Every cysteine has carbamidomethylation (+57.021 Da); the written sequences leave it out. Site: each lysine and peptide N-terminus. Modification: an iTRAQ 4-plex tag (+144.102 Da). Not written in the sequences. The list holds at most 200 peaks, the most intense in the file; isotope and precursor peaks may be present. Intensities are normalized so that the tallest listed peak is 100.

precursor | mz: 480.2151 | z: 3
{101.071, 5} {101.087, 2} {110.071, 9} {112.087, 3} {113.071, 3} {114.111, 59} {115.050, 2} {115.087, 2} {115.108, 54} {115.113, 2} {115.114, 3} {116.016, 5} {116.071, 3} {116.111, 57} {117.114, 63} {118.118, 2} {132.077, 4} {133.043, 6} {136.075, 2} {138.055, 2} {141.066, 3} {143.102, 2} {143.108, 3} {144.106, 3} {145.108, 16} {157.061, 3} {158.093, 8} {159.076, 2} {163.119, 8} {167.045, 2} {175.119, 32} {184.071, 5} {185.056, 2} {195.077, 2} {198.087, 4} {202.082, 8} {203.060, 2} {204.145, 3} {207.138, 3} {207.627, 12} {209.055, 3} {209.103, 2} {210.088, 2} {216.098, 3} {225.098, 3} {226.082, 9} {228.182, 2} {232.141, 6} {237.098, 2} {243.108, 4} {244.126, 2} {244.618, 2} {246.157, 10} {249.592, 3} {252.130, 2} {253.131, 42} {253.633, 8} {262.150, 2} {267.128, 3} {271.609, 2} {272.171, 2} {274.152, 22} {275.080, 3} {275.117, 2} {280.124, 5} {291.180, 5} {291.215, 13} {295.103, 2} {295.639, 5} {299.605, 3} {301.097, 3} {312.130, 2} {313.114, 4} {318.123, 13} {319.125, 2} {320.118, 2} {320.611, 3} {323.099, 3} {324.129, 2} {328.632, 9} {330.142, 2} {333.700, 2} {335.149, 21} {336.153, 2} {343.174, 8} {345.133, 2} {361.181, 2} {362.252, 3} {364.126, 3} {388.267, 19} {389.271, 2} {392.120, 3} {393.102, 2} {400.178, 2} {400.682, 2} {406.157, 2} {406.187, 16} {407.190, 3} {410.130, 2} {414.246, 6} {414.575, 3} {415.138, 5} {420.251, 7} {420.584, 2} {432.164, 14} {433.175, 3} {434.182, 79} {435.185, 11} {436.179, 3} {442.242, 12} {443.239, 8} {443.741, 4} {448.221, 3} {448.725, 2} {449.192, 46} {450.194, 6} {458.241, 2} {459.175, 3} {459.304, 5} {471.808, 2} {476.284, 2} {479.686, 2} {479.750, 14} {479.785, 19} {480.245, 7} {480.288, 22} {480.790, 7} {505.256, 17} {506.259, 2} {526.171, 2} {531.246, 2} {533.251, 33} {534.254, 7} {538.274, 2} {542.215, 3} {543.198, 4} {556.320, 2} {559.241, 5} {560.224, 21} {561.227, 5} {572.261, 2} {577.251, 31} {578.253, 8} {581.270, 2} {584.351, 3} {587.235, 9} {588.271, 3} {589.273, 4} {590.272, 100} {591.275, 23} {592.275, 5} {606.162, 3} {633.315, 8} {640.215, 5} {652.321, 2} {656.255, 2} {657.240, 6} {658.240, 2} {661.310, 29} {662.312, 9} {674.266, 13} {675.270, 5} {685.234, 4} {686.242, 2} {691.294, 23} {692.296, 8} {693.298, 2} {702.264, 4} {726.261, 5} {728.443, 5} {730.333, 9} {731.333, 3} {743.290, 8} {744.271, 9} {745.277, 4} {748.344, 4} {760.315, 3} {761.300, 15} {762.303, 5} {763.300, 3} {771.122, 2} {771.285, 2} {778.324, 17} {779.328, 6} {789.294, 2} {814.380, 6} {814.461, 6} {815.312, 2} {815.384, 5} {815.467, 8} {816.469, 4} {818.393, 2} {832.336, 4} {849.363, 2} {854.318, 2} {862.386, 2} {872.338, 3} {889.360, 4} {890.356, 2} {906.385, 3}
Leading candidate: ECVGASNQNCR
Probability: 0.99
Elemental formula: C51[13C]3H91N20[15N]O21S2 | Calculated monoisotopic mass: 1437.6211 Da | Backbone bonds with an ion: 10 of 10 | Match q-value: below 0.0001 | Protein match: Acetyl-coenzyme A transporter 1 (Slc33a1, Q99J27) | Protein positions: 479-489 | Organism: Mus musculus | Observed mass: 1437.623 Da | Order taken from the database: none
Peak assignments:
b4: 590.272
b2: 434.182
reporter: 117.114
reporter: 114.111
reporter: 116.111
reporter: 115.108
y3: 449.192
b3: 533.251
y1: 175.119
y4: 577.251
b5: 661.310
y5: 691.294
b4 isotope: 591.275
b1: 274.152
y4-NH3: 560.224
y2: 335.149
y6: 778.324
a3: 505.256
whole tag: 145.108
a2: 406.187
y6-NH3: 761.300
y3-NH3: 432.164
y5-NH3: 674.266
y2-NH3: 318.123
b2 isotope: 435.185
a1: 246.157
b5 isotope: 662.312
b6-H2O: 730.333
y4 isotope: 578.253
a5: 633.315
y1-NH3: 158.093
y5 isotope: 692.296
SN internal: 202.082
b3 isotope: 534.254
y6 isotope: 779.328
y3 isotope: 450.194
imm(C(cam)): 133.043
y4-H2O: 559.241
y6-NH3 isotope: 762.303
b4 2nd isotope: 592.275
y4-NH3 isotope: 561.227
imm(Q): 101.071
SN-H2O internal: 184.071
y5-NH3 isotope: 675.270
NQ internal: 243.108
b6: 748.344
GAS-H2O internal: 198.087
y8-NH3: 889.360
y7-NH3: 832.336
y6-H2O: 760.315
NC internal: 275.080
y3^2+: 225.098
imm(R-NH3): 112.087
b6-H2O isotope: 731.333
AS-H2O internal: 141.066
a2 isotope: 407.190
y6-NH3 2nd isotope: 763.300
GAS internal: 216.098
y8: 906.385
reporter: 115.114
AS internal: 159.076
y7: 849.363
y2-NH3 isotope: 319.125
y2 isotope: 336.153
y8-NH3 isotope: 890.356
a3 isotope: 506.259
reporter isotope: 118.118
reporter: 115.113
b7: 862.386
b4-H2O: 572.261
y5 2nd isotope: 693.298
SNQ internal: 330.142
SNQ-H2O internal: 312.130

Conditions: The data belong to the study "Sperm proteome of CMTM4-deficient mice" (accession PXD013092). The sample was obtained from Mus musculus. For digestion, trypsin was used. These spectra were measured on Q Exactive.